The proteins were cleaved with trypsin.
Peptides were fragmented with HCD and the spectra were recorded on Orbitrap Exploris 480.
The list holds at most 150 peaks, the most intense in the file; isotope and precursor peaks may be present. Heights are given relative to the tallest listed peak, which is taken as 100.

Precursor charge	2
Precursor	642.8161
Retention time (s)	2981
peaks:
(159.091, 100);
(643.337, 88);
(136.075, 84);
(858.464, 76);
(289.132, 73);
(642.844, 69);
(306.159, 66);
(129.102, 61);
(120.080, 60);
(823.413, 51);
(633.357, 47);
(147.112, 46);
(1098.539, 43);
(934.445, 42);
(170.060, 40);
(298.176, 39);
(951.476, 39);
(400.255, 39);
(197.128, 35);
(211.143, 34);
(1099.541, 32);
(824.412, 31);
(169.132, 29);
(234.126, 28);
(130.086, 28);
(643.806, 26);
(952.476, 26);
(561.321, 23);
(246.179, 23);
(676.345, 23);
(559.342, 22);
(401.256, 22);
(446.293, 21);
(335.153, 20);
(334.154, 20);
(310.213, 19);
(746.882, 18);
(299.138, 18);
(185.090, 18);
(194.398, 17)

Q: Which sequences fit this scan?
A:
1. WFQFDDTVVK	99%

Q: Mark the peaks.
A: 147.112 (y1), 246.179 (y2), 446.293 (y4), 561.321 (y5), 676.345 (y6), 823.413 (y7), 951.476 (y8), 1098.539 (y9), 334.154 (b2), 129.102 (y1-H2O), 130.086 (y1-NH3), 934.445 (y8-NH3), 306.159 (a2), 120.080 (imm(F)), 159.091 (imm(W)), 824.412 (y7 iso1), 952.476 (y8 iso1), 1099.541 (y9 iso1)